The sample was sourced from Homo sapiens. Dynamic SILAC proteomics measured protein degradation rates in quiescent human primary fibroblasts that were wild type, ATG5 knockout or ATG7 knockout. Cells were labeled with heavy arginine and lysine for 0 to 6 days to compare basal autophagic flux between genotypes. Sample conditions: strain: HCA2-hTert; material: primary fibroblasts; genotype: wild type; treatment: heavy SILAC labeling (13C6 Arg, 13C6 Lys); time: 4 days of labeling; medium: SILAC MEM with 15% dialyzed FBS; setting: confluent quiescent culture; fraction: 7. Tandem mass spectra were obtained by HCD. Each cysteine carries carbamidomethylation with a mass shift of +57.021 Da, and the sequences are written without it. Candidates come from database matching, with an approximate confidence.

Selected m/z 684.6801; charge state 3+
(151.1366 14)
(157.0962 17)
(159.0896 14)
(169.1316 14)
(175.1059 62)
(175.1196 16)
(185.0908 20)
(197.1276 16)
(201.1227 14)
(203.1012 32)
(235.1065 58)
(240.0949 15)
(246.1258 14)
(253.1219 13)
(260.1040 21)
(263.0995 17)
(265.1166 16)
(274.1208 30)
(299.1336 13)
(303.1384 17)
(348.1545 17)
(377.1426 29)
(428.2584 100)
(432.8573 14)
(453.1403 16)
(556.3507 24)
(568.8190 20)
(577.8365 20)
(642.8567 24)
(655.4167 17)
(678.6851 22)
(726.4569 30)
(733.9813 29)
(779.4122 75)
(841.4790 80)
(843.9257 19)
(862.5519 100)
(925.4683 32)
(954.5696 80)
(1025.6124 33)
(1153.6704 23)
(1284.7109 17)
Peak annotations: {"157.0962": "internal GV", "175.1059": "a2", "175.1196": "y1", "185.0908": "b2-H2O", "203.1012": "b2", "246.1258": "internal CL-CO", "260.1040": "internal MQ", "265.1166": "internal TY", "274.1208": "internal CL", "348.1545": "b3-H2O", "428.2584": "y4", "453.1403": "internal YEC", "556.3507": "y5", "568.8190": "y11-NH3^2", "642.8567": "y12^2", "655.4167": "y6", "678.6851": "precursor-H2O^3", "726.4569": "y7", "779.4122": "y14^2", "841.4790": "y8", "843.9257": "y15^2", "925.4683": "y16^2", "954.5696": "y9", "1025.6124": "y10", "1153.6704": "y11", "1284.7109": "y12"}
Proposed peptide: TTYECLMQAIDAVKPGVR
Confidence: confident, 99%
Formula: C88H146N24O28S2
Mass error: +0.2 ppm
Share of listed intensity explained: 68%
Bond coverage: 13 of 17
From protein: Methionine aminopeptidase 1 (METAP1, P53582)
Position in protein: 251-268
Species: Homo sapiens
Order not fixed by the main ion series: C5-L6, P15-V17